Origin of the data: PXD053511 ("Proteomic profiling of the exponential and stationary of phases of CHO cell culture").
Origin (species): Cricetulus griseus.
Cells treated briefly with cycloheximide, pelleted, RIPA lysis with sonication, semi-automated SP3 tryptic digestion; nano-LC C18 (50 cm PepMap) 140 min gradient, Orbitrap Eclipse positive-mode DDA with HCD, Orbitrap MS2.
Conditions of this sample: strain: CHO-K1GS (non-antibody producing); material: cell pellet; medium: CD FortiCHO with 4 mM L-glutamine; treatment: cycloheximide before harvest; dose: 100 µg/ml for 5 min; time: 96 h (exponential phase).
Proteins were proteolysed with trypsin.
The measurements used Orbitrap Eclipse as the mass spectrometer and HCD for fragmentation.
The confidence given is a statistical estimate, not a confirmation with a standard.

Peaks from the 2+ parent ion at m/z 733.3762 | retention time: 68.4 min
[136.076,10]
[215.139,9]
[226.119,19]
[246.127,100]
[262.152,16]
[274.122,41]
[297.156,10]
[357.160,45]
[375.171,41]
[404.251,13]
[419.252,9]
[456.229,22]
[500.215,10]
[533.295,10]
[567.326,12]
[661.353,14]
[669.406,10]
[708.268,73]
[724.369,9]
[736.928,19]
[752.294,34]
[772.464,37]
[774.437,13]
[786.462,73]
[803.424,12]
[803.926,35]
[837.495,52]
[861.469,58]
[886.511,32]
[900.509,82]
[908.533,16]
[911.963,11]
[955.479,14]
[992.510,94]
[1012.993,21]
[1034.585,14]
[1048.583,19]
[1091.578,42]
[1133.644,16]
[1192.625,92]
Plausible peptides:
1) C(cam)LTVMSLQESGLK (firm)
PTMs: carbamidomethylation on C1 | Calculated mass: 1464.7316 Da | Precursor mass error: +4.2 ppm | Share of listed intensity explained: 48% | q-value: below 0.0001
Peaks accounted for: 404.25 -> y4, 533.30 -> y5, 661.35 -> y6, 774.44 -> y7, 861.47 -> y8, 992.51 -> y9, 1091.58 -> y10, 1192.63 -> y11, 274.12 -> b2, 375.17 -> b3, 357.16 -> b3-H2O, 456.23 -> b4-H2O, 246.13 -> a2, 724.37 -> prec-H2O++, 215.14 -> int(LT)